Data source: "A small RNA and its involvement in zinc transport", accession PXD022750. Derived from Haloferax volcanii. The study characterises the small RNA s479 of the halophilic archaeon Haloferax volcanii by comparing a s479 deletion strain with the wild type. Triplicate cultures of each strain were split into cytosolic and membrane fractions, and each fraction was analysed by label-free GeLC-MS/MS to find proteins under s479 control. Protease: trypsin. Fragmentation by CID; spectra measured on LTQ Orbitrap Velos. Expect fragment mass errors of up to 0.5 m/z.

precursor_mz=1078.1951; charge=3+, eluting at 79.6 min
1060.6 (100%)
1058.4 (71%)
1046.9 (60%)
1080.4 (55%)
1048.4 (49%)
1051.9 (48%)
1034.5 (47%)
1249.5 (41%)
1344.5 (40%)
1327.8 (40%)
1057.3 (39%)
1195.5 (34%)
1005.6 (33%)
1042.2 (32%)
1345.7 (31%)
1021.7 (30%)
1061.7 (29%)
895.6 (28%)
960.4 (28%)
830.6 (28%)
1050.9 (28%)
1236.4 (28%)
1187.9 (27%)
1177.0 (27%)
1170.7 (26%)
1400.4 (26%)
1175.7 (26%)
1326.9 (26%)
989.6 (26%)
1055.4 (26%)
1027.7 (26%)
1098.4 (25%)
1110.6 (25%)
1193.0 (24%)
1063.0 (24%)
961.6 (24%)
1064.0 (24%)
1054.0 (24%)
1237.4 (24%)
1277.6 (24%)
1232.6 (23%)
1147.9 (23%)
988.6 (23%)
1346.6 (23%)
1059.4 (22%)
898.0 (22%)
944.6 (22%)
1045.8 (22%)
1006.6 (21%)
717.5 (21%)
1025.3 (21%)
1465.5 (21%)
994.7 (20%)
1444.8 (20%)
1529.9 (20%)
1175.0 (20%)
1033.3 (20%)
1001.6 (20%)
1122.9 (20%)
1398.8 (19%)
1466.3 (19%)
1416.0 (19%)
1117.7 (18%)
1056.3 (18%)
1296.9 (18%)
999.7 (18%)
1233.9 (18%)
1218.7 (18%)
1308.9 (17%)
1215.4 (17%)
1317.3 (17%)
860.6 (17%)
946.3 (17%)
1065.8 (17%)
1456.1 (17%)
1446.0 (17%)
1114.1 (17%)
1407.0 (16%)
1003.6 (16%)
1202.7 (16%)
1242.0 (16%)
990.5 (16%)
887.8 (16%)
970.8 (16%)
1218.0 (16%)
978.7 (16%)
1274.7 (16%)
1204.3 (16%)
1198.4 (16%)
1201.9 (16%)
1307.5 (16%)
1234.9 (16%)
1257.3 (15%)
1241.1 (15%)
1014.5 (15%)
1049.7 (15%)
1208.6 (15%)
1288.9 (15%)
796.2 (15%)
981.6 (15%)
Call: LAGTNAEEGM(+15.99)EILN(+0.98)TDLVQVEGTLEDAVQR, 0.25 / LAGTNAEEGM(+15.99)EILNTDLVQVEGTLEDAVQR via the M+1 peak, 0.20
Measured neutral mass: 3231.563 Da
Matched peaks for the leading candidate: 1344.5 [y12], 1057.3 [y19^2], 1195.5 [y21^2], 895.6 [b17^2], 830.6 [y7], 1232.6 [b12], 988.6 [y9], 944.6 [y17^2], 717.5 [y6], 1529.9 [b29^2], 1117.7 [y10], 1288.9 [y23^2]